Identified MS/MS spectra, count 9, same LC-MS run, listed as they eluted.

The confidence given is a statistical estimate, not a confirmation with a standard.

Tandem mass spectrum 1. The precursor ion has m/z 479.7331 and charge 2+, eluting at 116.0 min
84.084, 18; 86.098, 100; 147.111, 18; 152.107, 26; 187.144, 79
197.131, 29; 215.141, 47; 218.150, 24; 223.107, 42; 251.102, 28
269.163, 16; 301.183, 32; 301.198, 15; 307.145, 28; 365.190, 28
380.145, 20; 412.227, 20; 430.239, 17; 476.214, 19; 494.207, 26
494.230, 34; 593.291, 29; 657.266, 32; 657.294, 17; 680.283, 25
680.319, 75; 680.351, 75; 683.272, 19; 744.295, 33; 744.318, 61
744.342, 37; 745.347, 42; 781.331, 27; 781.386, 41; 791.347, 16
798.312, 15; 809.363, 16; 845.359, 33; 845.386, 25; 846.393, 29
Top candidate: LTSYEM[+15.9949]AK
Assignment confidence: 99%
Backbone bonds with an ion: 7 of 7; Order taken from the database: none
Assigned peaks: 86.098 [imm(L/I)], 187.144 [a2], 680.319 [y6-64], 744.318 [y6], 215.141 [b2], 494.230 [y4], 845.359 [y7], 301.183 [y3-64], 197.131 [b2-18], 593.291 [y5-64], 365.190 [y3], 218.150 [y2], 380.145 [int(SYE)], 476.214 [y4-18], 147.111 [y1], 84.084 [imm(K-17)], 657.294 [y5]

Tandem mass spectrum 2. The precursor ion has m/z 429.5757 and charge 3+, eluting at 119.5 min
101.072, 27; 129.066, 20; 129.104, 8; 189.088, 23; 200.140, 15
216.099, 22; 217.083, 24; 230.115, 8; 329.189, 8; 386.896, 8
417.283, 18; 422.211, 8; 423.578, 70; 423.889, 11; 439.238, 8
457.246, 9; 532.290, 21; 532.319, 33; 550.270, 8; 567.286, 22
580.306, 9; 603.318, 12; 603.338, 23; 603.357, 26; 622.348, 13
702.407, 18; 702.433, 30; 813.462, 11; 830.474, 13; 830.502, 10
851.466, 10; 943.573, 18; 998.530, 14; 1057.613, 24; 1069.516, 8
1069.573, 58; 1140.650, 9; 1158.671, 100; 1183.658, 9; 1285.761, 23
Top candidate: GATNIQVADAAKK
Assignment confidence: 99%
Backbone bonds with an ion: 8 of 12; Taxon: Xenopus laevis; Order taken from the database: G1-A2, A10-K13
Assigned peaks: 1158.671 [y11], 423.578 [precursor-18^3+], 532.319 [y5], 101.072 [a2], 1057.613 [y10], 603.338 [y6], 567.286 [b6-18], 216.099 [int(TN)], 129.066 [b2], 943.573 [y9], 702.407 [y7], 417.283 [y4], 200.140 [int(AK)], 830.474 [y8], 423.889 [precursor-17^3+], 813.462 [y8-17], 457.246 [b5], 1140.650 [y11-18], 386.896 [y11^3+], 329.189 [int(TNI)], 129.104 [y1-18], 439.238 [b5-18], 230.115 [b3]

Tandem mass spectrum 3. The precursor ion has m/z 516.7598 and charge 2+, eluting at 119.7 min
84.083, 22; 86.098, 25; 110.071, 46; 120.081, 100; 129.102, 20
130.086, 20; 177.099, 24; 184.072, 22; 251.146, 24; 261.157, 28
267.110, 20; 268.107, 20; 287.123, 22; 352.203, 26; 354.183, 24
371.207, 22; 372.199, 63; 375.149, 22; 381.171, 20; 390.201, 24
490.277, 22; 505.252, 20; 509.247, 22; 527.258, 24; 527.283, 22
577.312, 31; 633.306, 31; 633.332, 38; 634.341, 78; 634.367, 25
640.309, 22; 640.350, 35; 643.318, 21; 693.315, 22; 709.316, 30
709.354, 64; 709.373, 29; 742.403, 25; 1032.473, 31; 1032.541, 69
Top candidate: SGFTLHENK
Assignment confidence: 99%
Backbone bonds with an ion: 5 of 8; Order taken from the database: S1-F3, N8-K9
Assigned peaks: 120.081 [imm(F)], 372.199 [y3-18], 110.071 [imm(H)], 640.350 [y5], 261.157 [y2], 352.203 [int(TLH)], 86.098 [imm(L/I)], 390.201 [y3], 527.258 [y4], 509.247 [y4-18], 84.083 [imm(K-17)], 371.207 [y6^2+], 643.318 [b6], 129.102 [y1-18], 130.086 [y1-17]

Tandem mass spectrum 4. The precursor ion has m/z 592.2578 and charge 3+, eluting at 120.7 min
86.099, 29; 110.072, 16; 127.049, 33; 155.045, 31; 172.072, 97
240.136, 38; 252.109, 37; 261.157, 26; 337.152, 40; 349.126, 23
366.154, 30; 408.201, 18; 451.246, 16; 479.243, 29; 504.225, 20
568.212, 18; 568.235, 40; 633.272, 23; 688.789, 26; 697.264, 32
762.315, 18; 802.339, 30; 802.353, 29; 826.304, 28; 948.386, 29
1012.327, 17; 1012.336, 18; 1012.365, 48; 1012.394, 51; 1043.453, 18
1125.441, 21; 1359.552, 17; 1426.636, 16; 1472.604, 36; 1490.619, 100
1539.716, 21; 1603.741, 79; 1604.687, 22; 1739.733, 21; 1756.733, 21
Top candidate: GNLNNHIGEEEC[+57.0215]M[+15.9949]NK
Assignment confidence: 99%
Backbone bonds with an ion: 10 of 14; Taxon: Xenopus laevis; Order taken from the database: G1-N2, N5-H6, G8-E9, N14-K15
Assigned peaks: 1490.619 [y12], 172.072 [b2], 1603.741 [y13], 1012.365 [y8], 252.109 [int(NH)], 1472.604 [y12-18], 697.264 [y5], 155.045 [b2-17], 802.339 [y13^2+], 366.154 [int(NNH)], 479.243 [int(LNNH)], 86.099 [imm(L/I)], 826.304 [y6], 688.789 [y11^2+], 261.157 [y2], 349.126 [y5^2+], 633.272 [b6-17], 1125.441 [y9], 504.225 [y4-64], 568.212 [y4], 762.315 [y6-64], 408.201 [y3], 1359.552 [y11-17], 110.072 [imm(H)]

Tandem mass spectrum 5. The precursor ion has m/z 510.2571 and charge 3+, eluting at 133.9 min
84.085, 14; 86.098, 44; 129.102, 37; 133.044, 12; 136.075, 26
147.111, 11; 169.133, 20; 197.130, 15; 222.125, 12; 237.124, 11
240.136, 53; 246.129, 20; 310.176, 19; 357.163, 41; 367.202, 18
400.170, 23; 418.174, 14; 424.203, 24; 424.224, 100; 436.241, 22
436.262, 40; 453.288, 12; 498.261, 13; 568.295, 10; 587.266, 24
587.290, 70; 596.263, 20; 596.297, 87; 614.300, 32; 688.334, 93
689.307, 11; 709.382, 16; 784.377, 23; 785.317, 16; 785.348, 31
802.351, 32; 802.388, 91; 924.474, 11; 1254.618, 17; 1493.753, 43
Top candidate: EKPVC[+57.0215]INTYGGYK
Assignment confidence: 99%
Backbone bonds with an ion: 8 of 12; Order taken from the database: E1-C5
Assigned peaks: 424.224 [y4], 688.334 [y6], 802.388 [y7], 596.297 [b5-18], 587.290 [y5], 240.136 [b2-18], 86.098 [imm(L/I)], 357.163 [int(PVC[+57.0215])], 436.262 [b4-18], 129.102 [y1-18], 614.300 [b5], 785.348 [y7-17], 136.075 [imm(Y)], 784.377 [y7-18], 169.133 [int(PV-28)], 310.176 [y2], 367.202 [y3], 1254.618 [y11-17], 709.382 [b6-18], 197.130 [int(PV)], 84.085 [imm(K-17)], 133.044 [imm(C(cam))], 924.474 [b8-18], 147.111 [y1]

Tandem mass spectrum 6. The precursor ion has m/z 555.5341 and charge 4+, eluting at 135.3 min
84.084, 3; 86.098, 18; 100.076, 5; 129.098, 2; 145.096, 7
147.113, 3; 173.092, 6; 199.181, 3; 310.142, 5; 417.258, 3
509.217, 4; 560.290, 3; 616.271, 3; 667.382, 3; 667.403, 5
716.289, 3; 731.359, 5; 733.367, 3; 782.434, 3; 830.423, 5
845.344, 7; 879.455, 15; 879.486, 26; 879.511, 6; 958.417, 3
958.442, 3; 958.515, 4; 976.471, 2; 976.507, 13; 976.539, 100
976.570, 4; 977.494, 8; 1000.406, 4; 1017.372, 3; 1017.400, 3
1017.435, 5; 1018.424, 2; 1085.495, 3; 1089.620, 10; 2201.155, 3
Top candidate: ATDNKDENEILPPDHLNGVK
Assignment confidence: 90%
Backbone bonds with an ion: 9 of 19; Taxon: Xenopus laevis; Order taken from the database: A1-T2, D3-E9, H15-L16, N17-V19
Assigned peaks: 86.098 [imm(L/I)], 879.455 [y8], 976.507 [y9], 1089.620 [y10], 977.494 [y9 13C], 145.096 [a2], 173.092 [b2], 310.142 [int(PPD)], 958.515 [y9-18], 1000.406 [b9-17], 509.217 [b9^2+], 1017.400 [b9], 782.434 [y7], 84.084 [imm(K-17)], 147.113 [y1], 667.382 [y6], 417.258 [y4], 560.290 [int(PPDHL)]

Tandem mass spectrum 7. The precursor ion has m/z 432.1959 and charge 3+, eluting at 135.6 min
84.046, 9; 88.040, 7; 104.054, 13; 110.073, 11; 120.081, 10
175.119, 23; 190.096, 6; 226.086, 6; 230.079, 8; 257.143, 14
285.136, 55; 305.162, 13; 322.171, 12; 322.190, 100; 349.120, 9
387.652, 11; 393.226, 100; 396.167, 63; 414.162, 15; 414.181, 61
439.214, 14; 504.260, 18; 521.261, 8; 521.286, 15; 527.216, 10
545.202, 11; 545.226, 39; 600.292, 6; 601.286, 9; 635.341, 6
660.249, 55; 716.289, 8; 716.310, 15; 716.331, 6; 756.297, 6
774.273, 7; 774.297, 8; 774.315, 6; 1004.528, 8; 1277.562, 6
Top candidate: HFEMDNQAFR
Assignment confidence: 99%
Backbone bonds with an ion: 8 of 9; Order taken from the database: H1-F2
Assigned peaks: 322.190 [y2], 393.226 [y3], 396.167 [b3-18], 414.181 [b3], 660.249 [b5], 285.136 [b2], 545.226 [b4], 175.119 [y1], 504.260 [y4-17], 521.286 [y4], 257.143 [a2], 104.054 [imm(M)], 305.162 [y2-17], 110.073 [imm(H)], 387.652 [b6^2+], 527.216 [b4-18], 120.081 [imm(F)], 84.046 [imm(E-18)], 774.297 [b6], 230.079 [int(DN)], 88.040 [imm(D)], 756.297 [b6-18], 635.341 [y5]

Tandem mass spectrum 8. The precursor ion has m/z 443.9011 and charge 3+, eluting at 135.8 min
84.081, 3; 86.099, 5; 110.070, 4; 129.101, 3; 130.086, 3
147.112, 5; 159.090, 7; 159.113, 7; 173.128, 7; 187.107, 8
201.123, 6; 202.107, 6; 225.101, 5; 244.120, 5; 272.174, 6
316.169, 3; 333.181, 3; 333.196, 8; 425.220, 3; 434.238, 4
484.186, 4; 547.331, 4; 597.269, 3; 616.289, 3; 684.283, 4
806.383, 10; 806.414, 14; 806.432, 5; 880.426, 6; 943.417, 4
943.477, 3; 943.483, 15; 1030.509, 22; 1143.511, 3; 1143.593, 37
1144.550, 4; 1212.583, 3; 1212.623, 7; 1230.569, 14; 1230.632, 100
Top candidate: VSLSHGSDLTWK
Assignment confidence: 99%
Backbone bonds with an ion: 7 of 11; Order taken from the database: G6-D8, L9-T10, W11-K12
Assigned peaks: 1230.632 [y11], 1143.593 [y10], 1030.509 [y9], 806.414 [y7], 333.196 [y2], 1212.623 [y11-18], 159.113 [a2], 173.128 [int(SL-28)], 201.123 [int(SL)], 225.101 [int(SH)], 86.099 [imm(L/I)], 547.331 [y4], 110.070 [imm(H)], 129.101 [y1-18], 943.477 [y8], 84.081 [imm(K-17)], 425.220 [int(SLSH)], 130.086 [y1-17], 316.169 [y2-17]

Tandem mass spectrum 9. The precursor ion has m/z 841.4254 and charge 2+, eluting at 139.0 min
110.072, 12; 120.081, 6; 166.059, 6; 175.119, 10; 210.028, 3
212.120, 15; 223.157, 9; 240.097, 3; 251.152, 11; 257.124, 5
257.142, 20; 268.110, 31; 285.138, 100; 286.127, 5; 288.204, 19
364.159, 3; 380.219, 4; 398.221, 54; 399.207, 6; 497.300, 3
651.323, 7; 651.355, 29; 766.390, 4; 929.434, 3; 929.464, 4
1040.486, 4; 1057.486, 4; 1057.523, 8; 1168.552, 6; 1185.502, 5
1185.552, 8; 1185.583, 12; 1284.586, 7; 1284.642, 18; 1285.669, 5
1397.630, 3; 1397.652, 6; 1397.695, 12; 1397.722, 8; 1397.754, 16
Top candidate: FHLVQQYDSFELR
Assignment confidence: 99%
Backbone bonds with an ion: 9 of 12; Order taken from the database: F1-H2, S9-E11
Assigned peaks: 285.138 [b2], 398.221 [b3], 651.355 [y5], 257.142 [a2], 288.204 [y2], 1284.642 [y10], 110.072 [imm(H)], 1397.695 [y11], 251.152 [int(HL)], 175.119 [y1], 223.157 [int(HL-28)], 1185.552 [y9], 1168.552 [y9-17], 120.081 [imm(F)], 257.124 [int(QQ)], 380.219 [b3-18], 1057.486 [y8], 1040.486 [y8-17], 766.390 [y6], 929.434 [y7], 497.300 [b4]

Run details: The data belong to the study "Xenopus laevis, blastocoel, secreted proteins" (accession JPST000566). This one is from Xenopus laevis. Proteome analysis of blastocoel fluid from Xenopus laevis embryos to identify secreted proteins, using sensitive nanoLC-MS/MS with miniaturized spray columns. The proteins had been digested by trypsin.